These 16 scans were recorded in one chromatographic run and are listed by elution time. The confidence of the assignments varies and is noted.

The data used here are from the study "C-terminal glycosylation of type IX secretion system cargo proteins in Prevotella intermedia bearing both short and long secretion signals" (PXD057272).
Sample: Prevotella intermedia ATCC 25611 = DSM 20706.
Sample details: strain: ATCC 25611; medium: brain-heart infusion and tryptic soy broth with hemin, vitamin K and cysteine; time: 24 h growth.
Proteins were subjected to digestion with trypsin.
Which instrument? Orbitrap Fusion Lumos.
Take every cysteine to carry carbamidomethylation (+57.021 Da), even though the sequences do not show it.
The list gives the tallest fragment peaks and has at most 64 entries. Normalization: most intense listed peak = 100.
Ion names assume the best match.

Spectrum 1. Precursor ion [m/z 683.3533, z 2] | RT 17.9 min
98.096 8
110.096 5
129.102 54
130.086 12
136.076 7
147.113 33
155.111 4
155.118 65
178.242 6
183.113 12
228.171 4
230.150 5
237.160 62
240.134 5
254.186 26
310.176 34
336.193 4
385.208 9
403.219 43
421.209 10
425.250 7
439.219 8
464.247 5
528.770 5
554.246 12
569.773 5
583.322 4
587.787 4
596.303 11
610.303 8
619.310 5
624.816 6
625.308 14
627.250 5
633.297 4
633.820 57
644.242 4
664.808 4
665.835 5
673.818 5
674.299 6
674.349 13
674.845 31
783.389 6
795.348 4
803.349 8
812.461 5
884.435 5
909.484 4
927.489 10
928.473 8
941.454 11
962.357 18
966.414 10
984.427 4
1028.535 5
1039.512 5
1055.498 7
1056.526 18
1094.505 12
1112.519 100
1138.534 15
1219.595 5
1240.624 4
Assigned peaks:
mz,ion
1112.519,y10
237.160,b2-NH3
129.102,y1-H2O
310.176,y2
147.113,y1
674.845,p-NH3 2+
254.186,b2
1056.526,b10
674.349,p-H2O 2+
554.246,y4
1094.505,y10-H2O
130.086,y1-NH3
941.454,y8
927.489,b9
421.209,y3-H2O
610.303,b11 2+
98.096,a1
439.219,y3
136.076,imm. Y
1055.498,y9
425.250,b4
783.389,y6
1219.595,b11
464.247,b9 2+
812.461,b8
528.770,b10 2+
230.150,internal TK
884.435,y7
1028.535,a10
1039.512,b10-NH3
909.484,b9-H2O
583.322,b6
1240.624,y11
Proposed peptides:
1. [Delta:H(2)C(2)]-VKGNGTTKDEYK	0.75

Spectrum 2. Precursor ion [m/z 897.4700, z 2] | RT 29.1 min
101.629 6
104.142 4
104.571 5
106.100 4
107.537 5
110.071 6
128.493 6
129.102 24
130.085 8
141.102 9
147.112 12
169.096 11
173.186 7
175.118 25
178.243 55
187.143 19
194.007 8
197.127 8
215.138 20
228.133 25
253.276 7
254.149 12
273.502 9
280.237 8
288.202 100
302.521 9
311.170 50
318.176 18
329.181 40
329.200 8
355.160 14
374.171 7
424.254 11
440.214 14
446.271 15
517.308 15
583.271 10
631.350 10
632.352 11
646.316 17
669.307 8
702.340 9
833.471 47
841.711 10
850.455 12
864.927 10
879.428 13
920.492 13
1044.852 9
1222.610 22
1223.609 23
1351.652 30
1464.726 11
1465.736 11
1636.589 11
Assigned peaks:
mz,ion
311.170,b4-H2O
329.181,b4
1351.652,y13
228.133,b3
129.102,y1-H2O
1223.609,y12 13C
1222.610,y12
318.176,y3
446.271,y4
517.308,y5
920.492,y9
147.112,y1
1465.736,y14 13C
424.254,b5-H2O
1464.726,y14
632.352,y6 13C
631.350,y6
130.085,y1-NH3
Proposed peptides:
1. GGITIESTNAAFNAKGNK as its M+1 isotope	0.90

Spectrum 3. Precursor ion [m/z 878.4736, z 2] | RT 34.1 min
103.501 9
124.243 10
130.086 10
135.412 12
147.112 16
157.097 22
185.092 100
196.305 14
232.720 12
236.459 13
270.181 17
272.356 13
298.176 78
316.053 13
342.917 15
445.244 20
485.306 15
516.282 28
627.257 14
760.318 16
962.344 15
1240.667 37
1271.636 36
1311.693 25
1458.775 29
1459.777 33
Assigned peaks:
mz,ion
185.092,b2
298.176,b3
1240.667,y11
1271.636,b12
1459.777,y13 13C
1458.775,y13
516.282,b5
1311.693,y12
157.097,a2
445.244,b4
270.181,a3
147.112,y1
485.306,y4
130.086,y1-NH3
Proposed peptides:
1. [Delta:H(2)C(2)]-SAIFAAQSTRPDQPIK	0.40

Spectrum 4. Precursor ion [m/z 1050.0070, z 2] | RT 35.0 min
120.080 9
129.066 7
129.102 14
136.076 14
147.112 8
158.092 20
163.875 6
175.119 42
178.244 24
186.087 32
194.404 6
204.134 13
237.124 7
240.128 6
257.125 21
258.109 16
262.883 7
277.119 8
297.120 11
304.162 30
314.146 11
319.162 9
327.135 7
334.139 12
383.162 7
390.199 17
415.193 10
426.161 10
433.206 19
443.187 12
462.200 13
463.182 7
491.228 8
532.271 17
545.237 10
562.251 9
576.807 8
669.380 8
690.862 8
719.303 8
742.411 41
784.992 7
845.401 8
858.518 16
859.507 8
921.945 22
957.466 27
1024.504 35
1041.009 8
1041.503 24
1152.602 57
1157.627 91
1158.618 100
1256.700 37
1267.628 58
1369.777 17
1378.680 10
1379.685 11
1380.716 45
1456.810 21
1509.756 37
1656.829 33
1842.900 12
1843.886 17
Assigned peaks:
mz,ion
1267.628,y11
1152.602,y10
1380.716,y12
175.119,y1
742.411,y6
1509.756,y13
1024.504,y9
1656.829,y14
186.087,b2
304.162,y2
957.466,y17 2+
1041.503,p-NH3 2+
921.945,y16 2+
257.125,b3
158.092,a2
433.206,y3
532.271,y4
258.109,internal AGE
334.139,internal GEF
443.187,b5
1842.900,y16
314.146,b4
297.120,b4-NH3
426.161,b5-NH3
415.193,y3-H2O
120.080,imm. F
277.119,internal EF
1041.009,p-H2O 2+
719.303,b7
690.862,y12 2+
576.807,y10 2+
463.182,internal GEFE
129.066,internal AG
Proposed peptides:
1. NAAGEFELDKN[Ammonia-loss]GQPIVEER	0.45
2. NAAGEFELDKNGQ[Ammonia-loss]PIVEER	0.25

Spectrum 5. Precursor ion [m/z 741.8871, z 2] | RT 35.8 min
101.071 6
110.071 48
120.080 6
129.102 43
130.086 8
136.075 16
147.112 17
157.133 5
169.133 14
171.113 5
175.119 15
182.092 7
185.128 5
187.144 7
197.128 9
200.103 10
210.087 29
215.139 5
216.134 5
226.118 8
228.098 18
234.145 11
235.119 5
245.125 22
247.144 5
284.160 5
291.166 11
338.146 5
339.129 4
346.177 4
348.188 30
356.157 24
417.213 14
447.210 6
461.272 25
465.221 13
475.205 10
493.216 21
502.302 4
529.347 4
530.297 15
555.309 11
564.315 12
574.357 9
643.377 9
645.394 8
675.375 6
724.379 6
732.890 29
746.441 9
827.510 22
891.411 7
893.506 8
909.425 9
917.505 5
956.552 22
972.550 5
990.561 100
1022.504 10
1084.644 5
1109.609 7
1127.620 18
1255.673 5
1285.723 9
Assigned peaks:
mz,ion
990.561,y10
110.071,imm. H
129.102,y1-H2O
348.188,y4
210.087,b2-H2O
732.890,p-H2O 2+
461.272,y5
356.157,b3
493.216,b4
228.098,b2
1127.620,y11
147.112,y1
530.297,internal PFTAI
417.213,internal PFTA
465.221,a4
564.315,y11 2+
555.309,y11-H2O 2+
291.166,y3
234.145,y2
1022.504,b9
475.205,b4-H2O
200.103,a2
909.425,b8
746.441,y8
574.357,y6
643.377,internal PFTAII
893.506,y9
130.086,y1-NH3
645.394,y7
1109.609,y11-H2O
891.411,b8-H2O
101.071,imm. Q
120.080,imm. F
1255.673,y12
157.133,internal AI-CO
972.550,y10-H2O
338.146,b3-H2O
235.119,internal HP
216.134,y2-H2O
171.113,internal IG
185.128,internal AI
339.129,b3-NH3
346.177,internal PFT
Proposed peptides:
1. [Acetyl]-NAQHPFTAIIGGSK	0.85
From protein: Phosphoglycerate kinase (pgk, A0A2D3L615)
Position in protein: 204-217
Organism: Prevotella intermedia

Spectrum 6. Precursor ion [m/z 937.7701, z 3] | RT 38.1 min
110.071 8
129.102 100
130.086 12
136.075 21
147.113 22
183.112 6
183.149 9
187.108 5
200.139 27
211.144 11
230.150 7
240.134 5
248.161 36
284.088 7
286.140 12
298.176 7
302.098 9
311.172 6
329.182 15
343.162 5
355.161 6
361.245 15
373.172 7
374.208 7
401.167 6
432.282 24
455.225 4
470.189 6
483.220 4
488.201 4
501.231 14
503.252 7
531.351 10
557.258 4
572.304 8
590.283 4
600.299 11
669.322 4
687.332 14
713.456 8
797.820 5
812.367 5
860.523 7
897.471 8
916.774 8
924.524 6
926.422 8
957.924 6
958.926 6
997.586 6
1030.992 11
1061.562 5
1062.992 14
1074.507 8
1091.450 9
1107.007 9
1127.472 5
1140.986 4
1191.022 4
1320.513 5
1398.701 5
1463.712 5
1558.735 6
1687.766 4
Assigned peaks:
mz,ion
129.102,y1-H2O
248.161,y2
200.139,b2
432.282,y4
147.113,y1
136.075,imm. Y
361.245,y3
329.182,b3
687.332,b7
501.231,b5
1062.992,y18 2+
130.086,y1-NH3
211.144,internal PL
1030.992,y18-CH4SO 2+
600.299,b6
531.351,y5
1091.450,b19 2+
302.098,internal EGD
183.149,internal PL-CO
572.304,a6
110.071,imm. H
713.456,y7-CH4SO
897.471,b9
503.252,internal PLYE
374.208,internal PLY
284.088,internal EGD-H2O
298.176,internal SPL
860.523,y8-CH4SO
230.150,y2-H2O
311.172,b3-H2O
997.586,y9-CH4SO
924.524,y8
401.167,internal EGDV
1558.735,y14-CH4SO
957.924,y16 2+
183.112,b2-NH3
187.108,internal VS
1398.701,y13-CH4SO
1687.766,y15-CH4SO
1140.986,b20 2+
669.322,b7-H2O
483.220,b5-H2O
Proposed peptides:
1. AKEGDVSPLYECGDNDHFM[Oxidation]VVALTK	0.99
Termini: one end was not made by the enzyme

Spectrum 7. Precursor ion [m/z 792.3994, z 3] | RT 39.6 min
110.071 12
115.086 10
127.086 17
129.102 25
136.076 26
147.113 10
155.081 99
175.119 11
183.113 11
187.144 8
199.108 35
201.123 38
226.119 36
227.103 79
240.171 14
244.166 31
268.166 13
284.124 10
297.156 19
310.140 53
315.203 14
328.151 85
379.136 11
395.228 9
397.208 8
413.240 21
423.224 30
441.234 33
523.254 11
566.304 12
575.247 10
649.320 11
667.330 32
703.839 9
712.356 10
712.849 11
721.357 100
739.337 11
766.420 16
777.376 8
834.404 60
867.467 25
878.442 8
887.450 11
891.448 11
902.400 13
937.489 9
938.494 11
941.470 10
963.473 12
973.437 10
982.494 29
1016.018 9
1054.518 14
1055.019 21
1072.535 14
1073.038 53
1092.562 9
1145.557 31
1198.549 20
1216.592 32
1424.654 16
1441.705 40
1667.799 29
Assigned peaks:
mz,ion
721.357,y13 2+
155.081,b2
328.151,internal PET
227.103,internal PE
834.404,y15 2+
310.140,internal PET-H2O
1441.705,y13
201.123,internal SI
226.119,internal PQ
199.108,internal PE-CO
441.234,internal IPET
1216.592,y11
667.330,internal PETLPE
244.166,y2
1145.557,y10
982.494,y9
1667.799,y15
136.076,imm. Y
129.102,y1-H2O
867.467,y8
1055.019,y19 2+ 13C
297.156,internal PQA
127.086,a2
766.420,y7
240.171,a3
1054.518,y19 2+
315.203,y3
268.166,b3
110.071,imm. H
566.304,y5
712.849,y13-NH3 2+
523.254,internal PEPQA
183.113,internal SI-H2O
712.356,y13-H2O 2+
575.247,internal PQAYD
941.470,y17 2+
147.113,y1
397.208,internal GIPE
Proposed peptides:
1. [Delta:H(2)C(2)]-AGIPETLPEPQAYDTSINHAPK	0.85
From protein: Urocanate hydratase (hutU, A0A2A6EE48)
Position in protein: 12-33
Organism: Prevotella intermedia

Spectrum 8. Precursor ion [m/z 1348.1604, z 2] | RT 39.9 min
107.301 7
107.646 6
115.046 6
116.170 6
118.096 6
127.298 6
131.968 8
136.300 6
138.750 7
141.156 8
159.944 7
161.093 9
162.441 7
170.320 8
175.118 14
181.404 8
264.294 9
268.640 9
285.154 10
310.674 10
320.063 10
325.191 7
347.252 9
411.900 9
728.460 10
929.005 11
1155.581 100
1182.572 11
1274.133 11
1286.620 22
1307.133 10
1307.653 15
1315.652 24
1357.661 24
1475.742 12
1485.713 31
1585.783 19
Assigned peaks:
mz,ion
1155.581,y11
1485.713,y14
1357.661,y13
1315.652,p-CH4SO 2+
1286.620,y12
175.118,y1
1475.742,b15-CH4SO
1274.133,y25 2+
285.154,internal GIN
Proposed peptides:
1. M[Oxidation]ALGINVSGNHVQAMPYGGTVTAYAR as its M+1 isotope	0.55

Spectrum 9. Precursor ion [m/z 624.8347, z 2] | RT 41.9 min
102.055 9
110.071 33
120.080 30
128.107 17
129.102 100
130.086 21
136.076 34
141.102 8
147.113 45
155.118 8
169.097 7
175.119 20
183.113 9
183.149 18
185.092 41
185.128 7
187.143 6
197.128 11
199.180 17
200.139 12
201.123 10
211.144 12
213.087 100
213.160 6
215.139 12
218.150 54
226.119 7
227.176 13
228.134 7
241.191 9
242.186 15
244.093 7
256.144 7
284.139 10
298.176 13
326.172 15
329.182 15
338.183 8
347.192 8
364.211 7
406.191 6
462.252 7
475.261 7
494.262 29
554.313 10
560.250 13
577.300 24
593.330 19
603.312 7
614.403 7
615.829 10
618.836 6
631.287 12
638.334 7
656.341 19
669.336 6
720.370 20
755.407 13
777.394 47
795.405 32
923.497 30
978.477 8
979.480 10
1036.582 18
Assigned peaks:
mz,ion
129.102,y1-H2O
218.150,y2
147.113,y1
120.080,imm. F
494.262,y4
130.086,y1-NH3
593.330,y5
656.341,b5
329.182,y3-H2O
755.407,b6
200.139,y2-H2O
615.829,p-H2O 2+
201.123,y2-NH3
102.055,imm. E
347.192,y3
638.334,b5-H2O
Proposed peptides:
1. [Acetyl]-DALKWVFEAK	0.90

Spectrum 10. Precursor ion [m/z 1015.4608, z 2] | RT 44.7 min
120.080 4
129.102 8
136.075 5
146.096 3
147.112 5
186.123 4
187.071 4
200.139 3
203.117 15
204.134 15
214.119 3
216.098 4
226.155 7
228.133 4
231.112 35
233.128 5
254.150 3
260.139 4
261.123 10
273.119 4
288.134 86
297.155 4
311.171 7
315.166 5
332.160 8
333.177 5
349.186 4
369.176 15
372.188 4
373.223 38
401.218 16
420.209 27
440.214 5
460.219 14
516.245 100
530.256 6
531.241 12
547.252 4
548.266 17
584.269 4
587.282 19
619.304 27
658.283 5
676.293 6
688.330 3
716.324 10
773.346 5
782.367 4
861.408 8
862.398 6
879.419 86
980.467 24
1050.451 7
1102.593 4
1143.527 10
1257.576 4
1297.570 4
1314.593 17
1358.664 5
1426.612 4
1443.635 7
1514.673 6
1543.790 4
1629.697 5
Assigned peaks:
mz,ion
516.245,b5
879.419,y8
288.134,b3
373.223,a4
231.112,b2
619.304,y6
420.209,y4
980.467,y9
587.282,b6
1314.593,y12
548.266,y5
401.218,b4
204.134,y2
203.117,a2
460.219,internal PYAQ
531.241,y5-NH3
261.123,internal PY
716.324,b7
1143.527,y10
129.102,y1-H2O
332.160,internal PYA
861.408,y8-H2O
1443.635,y13
1050.451,b10
1514.673,y14
862.398,y8-NH3
530.256,y5-H2O
676.293,internal PYAQSE
773.346,b8
1629.697,y15
315.166,y3-H2O
233.128,internal PY-CO
147.112,y1
136.075,imm. Y
333.177,y3
186.123,y2-H2O
782.367,y7
120.080,imm. F
187.071,internal DA
547.252,internal PYAQS
1297.570,y12-NH3
1257.576,y11
1426.612,y13-NH3
216.098,internal QS
260.139,a3
228.133,internal GGI
146.096,a1
688.330,a7
Proposed peptides:
1. [Delta:H(2)C(2)]-FGGIDAEGNYTPYAQSEGK	0.90

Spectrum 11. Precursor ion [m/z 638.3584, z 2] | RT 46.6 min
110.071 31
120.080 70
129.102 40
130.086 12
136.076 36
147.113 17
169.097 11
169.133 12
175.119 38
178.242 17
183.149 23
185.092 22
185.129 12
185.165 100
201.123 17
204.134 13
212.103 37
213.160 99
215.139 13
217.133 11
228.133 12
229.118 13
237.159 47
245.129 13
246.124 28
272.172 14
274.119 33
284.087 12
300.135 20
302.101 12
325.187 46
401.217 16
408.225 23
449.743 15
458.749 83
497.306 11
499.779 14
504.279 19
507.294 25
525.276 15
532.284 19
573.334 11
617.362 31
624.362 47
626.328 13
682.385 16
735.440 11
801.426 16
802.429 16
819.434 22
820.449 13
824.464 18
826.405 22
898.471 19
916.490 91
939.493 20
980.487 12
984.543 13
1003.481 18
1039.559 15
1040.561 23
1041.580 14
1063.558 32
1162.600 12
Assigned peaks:
mz,ion
185.165,a2
213.160,b2
916.490,y8
458.749,y8 2+
120.080,imm. F
129.102,y1-H2O
1063.558,y9
617.362,y6
819.434,y7
300.135,internal PW[Oxidation]
504.279,y5
532.284,y9 2+
898.471,y8-H2O
147.113,y1
401.217,y7-H2O 2+
802.429,y7-H2O 13C
801.426,y7-H2O
449.743,y8-H2O 2+
626.328,internal PW[Oxidation]LNV
245.129,internal FP
204.134,y2
228.133,internal LN
130.086,y1-NH3
217.133,internal FP-CO
Proposed peptides:
1. VIFPW[Oxidation]LNVSGK	0.75

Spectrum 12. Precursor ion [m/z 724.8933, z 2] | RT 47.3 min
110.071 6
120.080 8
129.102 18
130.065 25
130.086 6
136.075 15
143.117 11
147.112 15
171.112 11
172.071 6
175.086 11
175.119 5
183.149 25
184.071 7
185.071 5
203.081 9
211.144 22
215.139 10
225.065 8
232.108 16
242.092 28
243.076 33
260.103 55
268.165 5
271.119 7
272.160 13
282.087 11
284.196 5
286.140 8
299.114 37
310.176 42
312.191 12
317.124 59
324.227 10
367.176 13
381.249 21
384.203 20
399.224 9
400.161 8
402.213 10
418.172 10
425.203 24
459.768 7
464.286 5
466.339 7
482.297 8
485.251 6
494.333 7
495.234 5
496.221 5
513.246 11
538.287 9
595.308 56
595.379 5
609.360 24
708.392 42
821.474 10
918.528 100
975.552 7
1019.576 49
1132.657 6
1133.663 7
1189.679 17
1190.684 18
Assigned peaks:
mz,ion
918.528,y8
317.124,b3
595.308,y5
260.103,b2
1019.576,y9
708.392,y6
310.176,y2
299.114,b3-H2O
242.092,b2-H2O
183.149,internal PI-CO
425.203,y3
609.360,internal PIIGID
211.144,internal PI
381.249,internal PIIG
1190.684,y11 13C
129.102,y1-H2O
1189.679,y11
232.108,a2
147.112,y1
136.075,imm. Y
272.160,internal GIT
312.191,internal ITP
513.246,b5-H2O
171.112,internal GI
143.117,internal GI-CO
215.139,internal IT
821.474,y7
324.227,internal PII
399.224,internal IGID
538.287,y4
286.140,internal GID
1133.663,y10 13C
494.333,internal PIIGI
459.768,y8 2+
1132.657,y10
130.086,y1-NH3
284.196,internal IIG
Proposed peptides:
1. GW[Oxidation]GITPIIGIDYK	0.75

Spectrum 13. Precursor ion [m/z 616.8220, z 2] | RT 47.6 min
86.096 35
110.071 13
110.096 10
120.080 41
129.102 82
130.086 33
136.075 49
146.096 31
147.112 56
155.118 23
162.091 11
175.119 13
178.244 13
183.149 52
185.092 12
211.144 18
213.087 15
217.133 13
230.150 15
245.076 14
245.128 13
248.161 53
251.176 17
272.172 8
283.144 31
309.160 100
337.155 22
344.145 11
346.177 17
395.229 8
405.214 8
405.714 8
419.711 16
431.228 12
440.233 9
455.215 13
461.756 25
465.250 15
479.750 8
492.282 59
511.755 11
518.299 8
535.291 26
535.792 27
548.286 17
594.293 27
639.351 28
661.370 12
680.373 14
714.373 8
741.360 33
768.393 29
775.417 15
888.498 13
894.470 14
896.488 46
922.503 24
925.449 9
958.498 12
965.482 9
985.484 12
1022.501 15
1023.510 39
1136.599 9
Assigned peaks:
mz,ion
309.160,a2
129.102,y1-H2O
492.282,y4
147.112,y1
248.161,y2
136.075,imm. Y
896.488,y7
120.080,imm. F
130.086,y1-NH3
741.360,b5
768.393,y6
639.351,y5
594.293,b4
337.155,b2
346.177,internal PFT
419.711,b6 2+
465.250,b3
230.150,y2-H2O
217.133,internal FP-CO
245.128,internal FP
985.484,b7
162.091,a1
440.233,y7-NH3 2+
395.229,y3
405.214,internal FKE
Proposed peptides:
1. [Delta:H(2)C(2)]-YFKEFPFTK	0.55

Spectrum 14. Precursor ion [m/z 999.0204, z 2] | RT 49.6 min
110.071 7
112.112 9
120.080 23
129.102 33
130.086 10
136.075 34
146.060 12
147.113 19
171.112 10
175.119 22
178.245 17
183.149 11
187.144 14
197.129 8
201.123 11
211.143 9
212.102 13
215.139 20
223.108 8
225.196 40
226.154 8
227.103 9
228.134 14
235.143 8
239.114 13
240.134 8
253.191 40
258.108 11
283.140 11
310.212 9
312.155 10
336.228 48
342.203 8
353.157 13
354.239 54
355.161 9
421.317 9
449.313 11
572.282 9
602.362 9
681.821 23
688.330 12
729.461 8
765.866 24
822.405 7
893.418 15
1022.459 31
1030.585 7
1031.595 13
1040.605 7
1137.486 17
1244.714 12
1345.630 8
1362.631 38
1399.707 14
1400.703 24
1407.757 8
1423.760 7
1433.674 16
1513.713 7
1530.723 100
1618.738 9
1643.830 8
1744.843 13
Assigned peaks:
mz,ion
1530.723,y13
354.239,b3
336.228,b3-H2O
253.191,b2
225.196,a2
1362.631,y11
136.075,imm. Y
1022.459,y8
765.866,y13 2+
120.080,imm. F
681.821,y11 2+
175.119,y1
215.139,internal LT
1137.486,y9
1433.674,y12
893.418,y7
187.144,internal LT-CO
1744.843,y15
183.149,internal LP-CO
449.313,b4-H2O
211.143,internal LP
572.282,y4
112.112,a1
197.129,internal LT-H2O
1407.757,b13-H2O
226.154,internal PK
822.405,y14 2+
Proposed peptides:
1. [Delta:H(2)C(2)]-LLTLPAPKDEYGTFYSR	0.85

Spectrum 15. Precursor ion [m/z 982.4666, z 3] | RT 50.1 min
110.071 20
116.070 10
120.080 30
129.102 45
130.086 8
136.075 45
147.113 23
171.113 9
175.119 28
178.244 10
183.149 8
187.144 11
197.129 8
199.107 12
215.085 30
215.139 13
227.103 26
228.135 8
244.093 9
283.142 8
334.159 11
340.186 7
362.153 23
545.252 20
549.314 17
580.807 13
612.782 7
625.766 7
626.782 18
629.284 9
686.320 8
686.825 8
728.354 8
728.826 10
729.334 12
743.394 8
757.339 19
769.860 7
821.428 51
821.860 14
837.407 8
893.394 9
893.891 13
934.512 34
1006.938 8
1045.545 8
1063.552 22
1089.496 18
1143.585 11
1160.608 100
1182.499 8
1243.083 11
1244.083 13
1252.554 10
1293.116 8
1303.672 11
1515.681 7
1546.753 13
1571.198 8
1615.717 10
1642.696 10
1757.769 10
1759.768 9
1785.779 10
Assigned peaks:
mz,ion
1160.608,y11
821.428,y8
136.075,imm. Y
934.512,y9
120.080,imm. F
175.119,y1
227.103,internal PE
1063.552,y10
545.252,b9 2+
757.339,b13 2+
1089.496,b9
626.782,b10 2+
549.314,y5
821.860,b14 2+
580.807,y11 2+
893.891,b15 2+ 13C
1546.753,y15
729.334,b12 2+ 13C
199.107,internal PE-CO
1143.585,y11-NH3
1303.672,y12
1252.554,b10
1642.696,b14
728.826,b12 2+
1785.779,b15
1757.769,a15
171.113,internal IG
244.093,internal GGE
893.394,b15 2+
1045.545,y10-H2O
Proposed peptides:
1. MGFVGYRYDYFGGEE[Methyl]PEIGTNGFGLR	0.40

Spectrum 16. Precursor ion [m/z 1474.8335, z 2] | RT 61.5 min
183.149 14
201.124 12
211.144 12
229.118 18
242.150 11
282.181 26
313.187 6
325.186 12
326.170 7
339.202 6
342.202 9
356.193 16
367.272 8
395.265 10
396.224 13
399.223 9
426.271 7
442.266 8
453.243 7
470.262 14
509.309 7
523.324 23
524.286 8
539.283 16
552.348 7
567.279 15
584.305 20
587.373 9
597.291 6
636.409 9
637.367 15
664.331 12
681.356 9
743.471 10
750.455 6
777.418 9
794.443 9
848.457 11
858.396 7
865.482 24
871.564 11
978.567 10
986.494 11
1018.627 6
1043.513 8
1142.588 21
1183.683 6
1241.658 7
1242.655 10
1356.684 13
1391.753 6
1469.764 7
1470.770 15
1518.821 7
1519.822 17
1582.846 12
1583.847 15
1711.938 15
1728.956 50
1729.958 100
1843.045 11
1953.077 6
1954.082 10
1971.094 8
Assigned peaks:
mz,ion
1729.958,y16 13C
1728.956,y16
282.181,internal PIA
865.482,b9
523.324,internal PIAIQ
584.305,b6
229.118,b2
1519.822,y14 13C
356.193,internal LGAN
567.279,b6-NH3
1711.938,y16-NH3
470.262,b5
396.224,internal ANPI
664.331,b7-NH3
325.186,internal NPI
201.124,a2
871.564,y8
242.150,internal LGA
848.457,b9-NH3
743.471,y7
395.265,internal PIAI
1954.082,y18-NH3 13C
978.567,b10
636.409,internal PIAIQI
681.356,b7
777.418,b8-NH3
342.202,b3
399.223,b4
587.373,y5
794.443,b8
442.266,a5
1518.821,y14
426.271,internal IAIQ
1018.627,y9
313.187,internal AIQ
597.291,internal PIGAEE
1953.077,y18-NH3
339.202,internal QIP
Proposed peptides:
1. DILGANPIAIQIPIGAEENFKGVVDLIK as its M+1 isotope	0.90
2. DILGANPIAIQIPIGAEEN[Deamidated]FKGVVDLIK	0.05
From protein: Elongation factor G (fusA, A0A0S3UJJ2)
Position in protein: 156-183
Organism: Prevotella intermedia